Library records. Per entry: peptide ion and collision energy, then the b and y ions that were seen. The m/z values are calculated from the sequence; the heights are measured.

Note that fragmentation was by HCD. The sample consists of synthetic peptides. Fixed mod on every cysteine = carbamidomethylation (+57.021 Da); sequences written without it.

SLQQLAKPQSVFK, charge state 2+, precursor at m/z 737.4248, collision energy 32
{147.113, 19}[y1]  {201.123, 23}[b2]  {294.181, 41}[y2]  {329.182, 25}[b3]  {393.250, 5}[y3]
{417.248, 1}[y7²⁺]  {457.241, 27}[b4]  {480.282, 11}[y4]  {509.308, 1}[y9²⁺]  {541.304, 3}[b10²⁺]
{570.325, 17}[b5]  {573.338, 7}[y10²⁺]  {608.340, 3}[y5]  {637.367, 15}[y11²⁺]  {641.362, 12}[b6]
{693.909, 6}[y12²⁺]  {705.393, 100}[y6]  {769.457, 2}[b7]  {833.488, 32}[y7]  {904.525, 58}[y8]
{994.568, 2}[b9]  {1017.609, 39}[y9]  {1081.600, 4}[b10]  {1145.668, 19}[y10]  {1180.668, 7}[b11]
{1273.726, 6}[y11]  {1327.737, 3}[b12]

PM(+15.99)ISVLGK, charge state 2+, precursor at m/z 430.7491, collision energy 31
{147.113, 66}[y1]  {204.134, 100}[y2]  {245.095, 98}[b2]  {317.218, 48}[y3]  {358.180, 35}[b3]
{416.287, 14}[y4]  {445.212, 19}[b4]  {503.319, 54}[y5]  {544.280, 27}[b5]  {616.403, 90}[y6]
{657.364, 4}[b6]  {763.438, 52}[y7]

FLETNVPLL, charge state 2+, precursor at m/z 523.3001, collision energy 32
{132.102, 84}[y1]  {245.186, 71}[y2]  {261.160, 46}[b2]  {342.239, 100}[y3]  {605.293, 39}[b5]
{704.361, 78}[b6]

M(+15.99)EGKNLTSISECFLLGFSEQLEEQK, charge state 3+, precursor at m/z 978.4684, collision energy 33
{147.113, 30}[y1]  {275.171, 14}[y2]  {404.214, 17}[y3]  {533.257, 53}[y4]  {539.266, 14}[b10²⁺]
{646.341, 30}[y5]  {689.329, 13}[b6]  {774.399, 17}[y6]  {790.376, 14}[b7]  {877.408, 23}[b8]
{903.442, 20}[y7]  {990.474, 80}[y8]  {990.492, 80}[b9]  {1077.525, 12}[b10]  {1137.542, 23}[y9]
{1194.564, 100}[y10]  {1307.648, 45}[y11]  {1420.732, 11}[y12]

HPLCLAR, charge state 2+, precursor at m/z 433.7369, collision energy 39
{175.119, 100}[y1]  {235.119, 46}[b2]  {246.156, 8}[y2]  {359.240, 7}[y3]  {519.271, 38}[y4]
{632.355, 43}[y5]  {729.408, 81}[y6]

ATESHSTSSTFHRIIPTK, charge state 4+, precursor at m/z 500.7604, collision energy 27
{124.584, 1}[y2²⁺]  {147.113, 7}[y1]  {173.092, 22}[b2]  {248.160, 1}[y2]  {263.616, 1}[b5²⁺]
{307.132, 1}[b6²⁺]  {345.213, 13}[y3]  {371.557, 1}[y9³⁺]  {429.579, 1}[y11³⁺]  {432.774, 2}[y7²⁺]
{458.297, 1}[y4]  {477.220, 1}[b13³⁺]  {506.309, 3}[y8²⁺]  {537.958, 19}[y14³⁺]  {552.609, 1}[b15³⁺]
{556.832, 2}[y9²⁺]  {566.969, 26}[y15³⁺]  {571.381, 1}[y5]  {600.348, 5}[y10²⁺]  {609.983, 90}[y16³⁺]
{618.643, 1}[b17³⁺]  {643.666, 100}[y17³⁺]  {643.864, 15}[y11²⁺]  {694.388, 8}[y12²⁺]  {737.904, 20}[y13²⁺]
{806.434, 4}[y14²⁺]  {828.410, 1}[b15²⁺]  {849.950, 3}[y15²⁺]  {864.541, 1}[y7]  {888.369, 1}[b9]
{914.471, 1}[y16²⁺]

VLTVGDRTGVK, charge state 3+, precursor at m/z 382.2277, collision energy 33
{147.113, 22}[y1]  {152.105, 3}[y3²⁺]  {213.160, 14}[b2]  {246.181, 2}[y2]  {280.679, 2}[y5²⁺]
{303.203, 2}[y3]  {314.207, 1}[b3]  {338.193, 1}[y6²⁺]  {366.704, 12}[y7²⁺]  {404.250, 3}[y4]
{416.238, 22}[y8²⁺]  {450.251, 1}[b9²⁺]  {466.762, 24}[y9²⁺]  {523.304, 5}[y10²⁺]  {560.352, 12}[y5]
{675.378, 4}[y6]  {732.400, 100}[y7]  {831.468, 23}[y8]  {842.473, 1}[b8]  {899.495, 2}[b9]
{932.516, 8}[y9]